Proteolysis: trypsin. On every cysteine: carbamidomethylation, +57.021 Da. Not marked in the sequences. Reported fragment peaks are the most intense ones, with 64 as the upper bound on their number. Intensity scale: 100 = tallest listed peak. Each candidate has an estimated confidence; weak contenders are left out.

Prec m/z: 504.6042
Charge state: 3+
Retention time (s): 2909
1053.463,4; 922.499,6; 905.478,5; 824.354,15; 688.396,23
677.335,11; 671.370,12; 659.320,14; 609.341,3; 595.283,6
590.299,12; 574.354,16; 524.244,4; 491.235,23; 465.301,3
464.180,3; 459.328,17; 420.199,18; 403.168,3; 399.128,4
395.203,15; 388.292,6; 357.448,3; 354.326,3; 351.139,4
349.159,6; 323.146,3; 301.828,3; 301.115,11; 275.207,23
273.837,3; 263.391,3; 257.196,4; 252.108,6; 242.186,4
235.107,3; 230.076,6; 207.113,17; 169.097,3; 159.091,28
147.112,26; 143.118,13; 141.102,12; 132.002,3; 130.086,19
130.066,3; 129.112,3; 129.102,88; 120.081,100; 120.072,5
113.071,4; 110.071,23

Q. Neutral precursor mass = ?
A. 1510.791 Da = 3 × (m/z − 1.00728).

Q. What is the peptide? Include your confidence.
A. APNHAVSFNDAIKK - very strong

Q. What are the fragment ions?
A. 120.08 is immonium F; 129.10 is y1-18; 147.11 is y1; 275.21 is y2; 110.07 is immonium H; 688.40 is y6; 491.24 is b5; 130.09 is y1-17; 420.20 is b4; 207.11 is int(SF-28); 459.33 is y4; 574.35 is y5; 395.20 is int(HAVS); 659.32 is b7-18; 671.37 is y6-17; 141.10 is a2; 590.30 is b6; 677.34 is b7; 301.12 is int(NDA); 230.08 is int(ND); 349.16 is int(PNH); 922.50 is y8; 388.29 is y3; 252.11 is int(NH); 905.48 is y8-17; 242.19 is int(IK); 257.20 is y2-18; 1053.46 is b10; 464.18 is int(SFND); 403.17 is b4-17; 235.11 is int(SF); 323.15 is int(NHA); 169.10 is b2

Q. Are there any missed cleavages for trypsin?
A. Yes, 1; the enzyme did not cut after K13.

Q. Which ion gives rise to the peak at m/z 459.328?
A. Identity of m/z 459.328: y4 - the last 4 residues (AIKK), charge 1+.

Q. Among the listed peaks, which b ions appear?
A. b2, b4, b5, b6, b7 and b10.

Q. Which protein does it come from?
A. GlutamylGlutaminyl-tRNA synthetase (gltX2, O25360, Helicobacter pylori), residues 138 to 151.